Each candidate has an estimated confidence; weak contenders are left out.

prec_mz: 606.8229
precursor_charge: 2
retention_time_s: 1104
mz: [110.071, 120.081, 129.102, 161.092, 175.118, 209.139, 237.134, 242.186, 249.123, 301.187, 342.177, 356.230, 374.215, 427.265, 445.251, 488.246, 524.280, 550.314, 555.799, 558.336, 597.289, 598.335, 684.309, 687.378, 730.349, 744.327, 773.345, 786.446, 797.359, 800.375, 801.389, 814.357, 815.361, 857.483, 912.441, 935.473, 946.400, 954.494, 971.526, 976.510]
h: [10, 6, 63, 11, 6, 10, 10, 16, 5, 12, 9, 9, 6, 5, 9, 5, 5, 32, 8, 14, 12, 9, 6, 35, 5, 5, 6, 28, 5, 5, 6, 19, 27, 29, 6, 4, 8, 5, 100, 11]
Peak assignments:
imm(H) 110.071
imm(F) 120.081
y(1)-18 129.102
a(2) 209.139
b(2) 237.134
y(3) 301.187
b(6)^2 342.177
y(10) 976.510
Hits:
* HVAEVFTGAPGK, low, 60%
Observed mass: 1211.631 Da

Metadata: Enzymatic digestion was performed using trypsin. Acquired on LTQ Orbitrap with HCD.